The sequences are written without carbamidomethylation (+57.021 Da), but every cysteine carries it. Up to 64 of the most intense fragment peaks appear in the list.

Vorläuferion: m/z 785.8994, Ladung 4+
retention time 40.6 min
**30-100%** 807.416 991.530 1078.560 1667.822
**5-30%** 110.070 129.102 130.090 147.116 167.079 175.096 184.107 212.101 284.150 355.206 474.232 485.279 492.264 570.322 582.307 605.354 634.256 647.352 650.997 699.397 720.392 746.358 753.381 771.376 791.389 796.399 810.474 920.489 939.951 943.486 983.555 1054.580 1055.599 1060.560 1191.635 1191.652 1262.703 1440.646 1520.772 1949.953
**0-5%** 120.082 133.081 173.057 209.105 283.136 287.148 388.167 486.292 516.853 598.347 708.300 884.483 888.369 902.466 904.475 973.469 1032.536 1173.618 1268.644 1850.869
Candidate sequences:
1. KVADALTNAVAHVDDM[+15.9949]PNALSALSDLHAHK	99%
Modifications: oxidation on M16; Precursor mass error: -1.1 ppm; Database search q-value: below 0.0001; From protein: Hemoglobin subunit alpha (HBA1, P69905); Location: 62-91; Organism: Homo sapiens; Order not fixed by the main ion series: K1-A5, N8-A9, P17-N18, A28-K30
Explained peaks: 1078.560: y10+ | 807.416: y7+ | 1667.822: b16+ | 991.530: y9+ | 129.102: y1-H2O+ | 1191.652: b12+ | 1949.953: b19+ | 920.489: y8+ | 212.101: int(PN) | 605.354: y5+ | 110.070: immonium H | 492.264: y4+ | 720.392: y6+ | 939.951: b18++ | 1060.560: y10-H2O+ | 1262.703: y12+ | 983.555: b10+ | 355.206: y3+ | 184.107: int(PN-CO) | 485.279: b5+ | 1054.580: b11+ | 699.397: b7+ | 1520.772: b15+ | 1268.644: b25++ | 884.483: b9+ | 1173.618: b12-H2O+ | 1850.869: y17+ | 598.347: b6+ | 209.105: int(AH)

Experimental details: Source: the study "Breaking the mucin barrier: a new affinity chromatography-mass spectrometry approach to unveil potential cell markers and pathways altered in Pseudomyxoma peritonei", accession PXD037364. Organisms in this study: Homo sapiens and Trypanosoma cruzi cruzi. The enzyme used for digestion was trypsin. Measurements were performed with TripleTOF 6600 as the instrument.